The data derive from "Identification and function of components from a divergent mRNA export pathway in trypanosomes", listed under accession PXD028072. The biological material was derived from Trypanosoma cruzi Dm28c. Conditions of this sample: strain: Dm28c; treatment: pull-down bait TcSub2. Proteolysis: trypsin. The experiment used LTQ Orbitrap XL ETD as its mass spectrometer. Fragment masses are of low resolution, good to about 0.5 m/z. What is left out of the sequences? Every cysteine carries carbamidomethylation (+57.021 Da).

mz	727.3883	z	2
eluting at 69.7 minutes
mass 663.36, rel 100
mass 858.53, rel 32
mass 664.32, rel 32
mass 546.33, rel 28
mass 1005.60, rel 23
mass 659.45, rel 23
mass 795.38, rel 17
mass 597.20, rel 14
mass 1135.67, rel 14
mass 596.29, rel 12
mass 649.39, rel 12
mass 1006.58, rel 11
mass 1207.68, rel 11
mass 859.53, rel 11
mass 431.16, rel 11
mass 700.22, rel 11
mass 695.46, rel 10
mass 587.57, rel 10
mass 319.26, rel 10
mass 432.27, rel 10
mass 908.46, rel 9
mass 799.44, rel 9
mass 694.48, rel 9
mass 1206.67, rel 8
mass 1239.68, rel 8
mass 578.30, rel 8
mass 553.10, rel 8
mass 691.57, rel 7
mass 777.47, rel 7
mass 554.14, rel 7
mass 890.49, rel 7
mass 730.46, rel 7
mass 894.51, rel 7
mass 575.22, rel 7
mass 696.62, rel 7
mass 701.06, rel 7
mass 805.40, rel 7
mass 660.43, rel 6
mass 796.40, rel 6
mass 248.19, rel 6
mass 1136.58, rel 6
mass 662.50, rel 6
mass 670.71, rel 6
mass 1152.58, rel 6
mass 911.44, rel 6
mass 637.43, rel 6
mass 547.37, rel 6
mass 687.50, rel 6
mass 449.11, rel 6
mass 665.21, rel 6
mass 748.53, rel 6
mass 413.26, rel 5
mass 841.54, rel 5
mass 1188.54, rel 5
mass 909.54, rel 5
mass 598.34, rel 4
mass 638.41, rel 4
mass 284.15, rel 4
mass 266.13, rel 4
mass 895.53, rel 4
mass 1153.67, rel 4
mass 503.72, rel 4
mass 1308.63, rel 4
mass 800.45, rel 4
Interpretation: [+42.0106]-ATSFFQALNIATK [good, 85%]; alternatively something else [speculative, 15%]
Formula: C67H104N16O20; Bond coverage: 10 of 12; Residues the ladder does not order: A1-T2, T12-K13
Peak identities: {"248.19": "y2", "284.15": "b3-18", "319.26": "y3", "431.16": "b4-18", "432.27": "y4", "449.11": "b4", "546.33": "y5", "547.37": "y5 M+1", "578.30": "b5-18", "596.29": "b5", "659.45": "y6", "660.43": "y6 M+1", "730.46": "y7", "777.47": "b7-18", "795.38": "b7", "796.40": "b7 M+1", "841.54": "y8-17", "858.53": "y8", "859.53": "y8 M+1", "890.49": "b8-18", "908.46": "b8", "909.54": "b8 M+1", "1005.60": "y9", "1006.58": "y9 M+1", "1135.67": "b10 or y10-17", "1152.58": "y10", "1153.67": "y10 M+1", "1188.54": "b11-18", "1206.67": "b11", "1239.68": "y11"}